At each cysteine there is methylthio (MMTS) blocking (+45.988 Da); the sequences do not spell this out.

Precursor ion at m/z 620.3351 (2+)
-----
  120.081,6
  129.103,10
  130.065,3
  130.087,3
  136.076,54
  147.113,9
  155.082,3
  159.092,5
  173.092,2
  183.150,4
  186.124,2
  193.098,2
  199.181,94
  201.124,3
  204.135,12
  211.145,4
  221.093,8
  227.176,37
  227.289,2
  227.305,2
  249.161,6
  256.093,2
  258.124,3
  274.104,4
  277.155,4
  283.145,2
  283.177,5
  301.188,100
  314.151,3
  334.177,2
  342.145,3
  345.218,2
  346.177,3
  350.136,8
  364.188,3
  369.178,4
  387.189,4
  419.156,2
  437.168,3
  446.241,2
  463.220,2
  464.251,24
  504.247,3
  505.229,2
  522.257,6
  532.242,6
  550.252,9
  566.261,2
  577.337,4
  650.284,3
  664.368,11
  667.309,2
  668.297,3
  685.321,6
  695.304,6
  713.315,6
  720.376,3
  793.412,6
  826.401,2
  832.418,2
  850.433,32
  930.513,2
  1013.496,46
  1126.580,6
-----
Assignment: LLYGESLYPGK
Estimated confidence: 0.99
Molecular formula: C59H90N12O17
Theoretical neutral mass: 1238.6547 Da
Intensity explained: 83%
Residues whose order the peaks leave open: none
Ion assignments: 301.188 is y3, 199.181 is a2, 136.076 is immonium Y, 1013.496 is y9, 227.176 is b2, 850.433 is y8, 464.251 is y4, 204.135 is y2, 664.368 is y6, 129.103 is y1-H2O, 147.113 is y1, 350.136 is int. YGE, 221.093 is int. YG, 793.412 is y7, 249.161 is int. LY-CO, 1126.580 is y10, 283.177 is y3-H2O, 277.155 is int. LY, 387.189 is int. GESL, 274.104 is int. GES, 577.337 is y5, 437.168 is int. YGES, 130.087 is y1-NH3, 364.188 is int. SLY, 346.177 is int. SLY-H2O, 155.082 is int. PG, 201.124 is int. SL, 446.241 is y4-H2O, 832.418 is y8-H2O, 334.177 is int. LYG, 256.093 is int. GES-H2O, 186.124 is y2-H2O, 463.220 is int. LYGE, 193.098 is int. YG-CO

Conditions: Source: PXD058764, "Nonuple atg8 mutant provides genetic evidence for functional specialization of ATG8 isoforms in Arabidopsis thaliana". The material is from Arabidopsis thaliana. Sample conditions: strain: Col-0; material: seedlings, 7-day-old; extract: streptavidin pull-down of biotinylated proteins, on-bead trypsin digest. Cleaved with trypsin. The fragmentation method was HCD, and the measurements were made on Orbitrap Exploris 480.